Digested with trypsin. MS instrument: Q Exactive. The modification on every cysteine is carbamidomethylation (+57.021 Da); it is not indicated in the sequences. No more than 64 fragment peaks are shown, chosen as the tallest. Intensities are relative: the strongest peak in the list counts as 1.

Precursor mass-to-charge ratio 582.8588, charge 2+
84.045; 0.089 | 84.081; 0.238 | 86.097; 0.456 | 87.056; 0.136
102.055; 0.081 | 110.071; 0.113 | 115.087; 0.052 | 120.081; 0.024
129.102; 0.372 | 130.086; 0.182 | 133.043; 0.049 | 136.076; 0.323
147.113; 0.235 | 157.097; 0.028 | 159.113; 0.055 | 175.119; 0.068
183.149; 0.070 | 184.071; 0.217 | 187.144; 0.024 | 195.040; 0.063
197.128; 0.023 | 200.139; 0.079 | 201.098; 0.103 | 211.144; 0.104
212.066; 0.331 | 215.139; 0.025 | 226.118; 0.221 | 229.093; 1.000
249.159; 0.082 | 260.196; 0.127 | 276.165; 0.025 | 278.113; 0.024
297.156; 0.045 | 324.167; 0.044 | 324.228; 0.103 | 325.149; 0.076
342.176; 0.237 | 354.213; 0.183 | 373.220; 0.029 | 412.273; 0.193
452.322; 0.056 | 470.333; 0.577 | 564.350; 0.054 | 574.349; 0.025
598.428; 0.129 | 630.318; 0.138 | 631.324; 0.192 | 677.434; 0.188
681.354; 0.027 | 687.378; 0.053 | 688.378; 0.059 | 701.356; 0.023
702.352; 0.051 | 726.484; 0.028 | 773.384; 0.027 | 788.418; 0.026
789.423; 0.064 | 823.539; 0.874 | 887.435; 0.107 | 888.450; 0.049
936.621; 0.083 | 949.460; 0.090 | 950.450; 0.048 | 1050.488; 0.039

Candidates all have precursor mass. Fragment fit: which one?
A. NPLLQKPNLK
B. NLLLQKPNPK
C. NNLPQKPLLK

The answer is C.

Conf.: high, 99%
Assigned peaks:
mz,ion
229.093,b2
823.539,y7
470.333,y4
86.097,Imm-L/I
129.102,y1-H2O
212.066,b2-NH3
84.081,Imm-K-NH3
342.176,b3
147.113,y1
226.118,int PQ
412.273,y7^2
677.434,int PQKPLL
354.213,int PQK
130.086,y1-NH3
87.056,a1
598.428,y5
260.196,y2
211.144,int LP
324.228,int PLL
201.098,a2
84.045,Imm-Q-NH3
936.621,y8
325.149,b3-NH3
183.149,int LP-CO
452.322,y4-H2O
564.350,int PQKPL
324.167,b3-H2O
726.484,y6
574.349,prec-NH3^2